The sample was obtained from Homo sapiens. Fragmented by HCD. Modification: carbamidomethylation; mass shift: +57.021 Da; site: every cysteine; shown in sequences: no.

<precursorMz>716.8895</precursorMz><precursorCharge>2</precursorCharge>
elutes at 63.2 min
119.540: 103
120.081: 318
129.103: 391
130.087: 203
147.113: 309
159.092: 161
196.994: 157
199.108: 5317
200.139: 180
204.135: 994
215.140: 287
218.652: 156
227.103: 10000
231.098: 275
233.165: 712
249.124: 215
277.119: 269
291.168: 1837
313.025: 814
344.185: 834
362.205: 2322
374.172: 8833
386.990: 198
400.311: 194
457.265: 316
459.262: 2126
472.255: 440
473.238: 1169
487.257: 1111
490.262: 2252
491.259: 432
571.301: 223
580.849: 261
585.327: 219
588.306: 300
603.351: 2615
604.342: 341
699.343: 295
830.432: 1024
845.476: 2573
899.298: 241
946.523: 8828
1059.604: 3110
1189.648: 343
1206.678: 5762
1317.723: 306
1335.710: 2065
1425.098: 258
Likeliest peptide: PEFITELLQASGK (0.99)
Modifications: none; Formula: C65H105N15O21; Explained intensity: 93%; Bonds covered: 11 of 12; Protein match: S-adenosylmethionine sensor upstream of mTORC1 (SAMTOR, Q1RMZ1); Organism: Homo sapiens
What each peak is: 227.103 -> b2; 374.172 -> b3; 946.523 -> y9; 1206.678 -> y11; 199.108 -> a2; 1059.604 -> y10; 603.351 -> y6; 845.476 -> y8; 362.205 -> y4; 490.262 -> y5; 459.262 -> a4; 1335.710 -> y12; 291.168 -> y3; 473.238 -> y5-NH3; 487.257 -> b4; 830.432 -> b7; 204.135 -> y2; 344.185 -> ITE internal; 472.255 -> y5-H2O; 129.103 -> y1-H2O; 1189.648 -> y11-NH3; 120.081 -> imm F; 457.265 -> ITEL internal; 147.113 -> y1; 588.306 -> b5; 699.343 -> b6-H2O; 215.140 -> IT internal; 231.098 -> TE internal; 277.119 -> EF internal; 249.124 -> EF-CO internal; 130.087 -> y1-NH3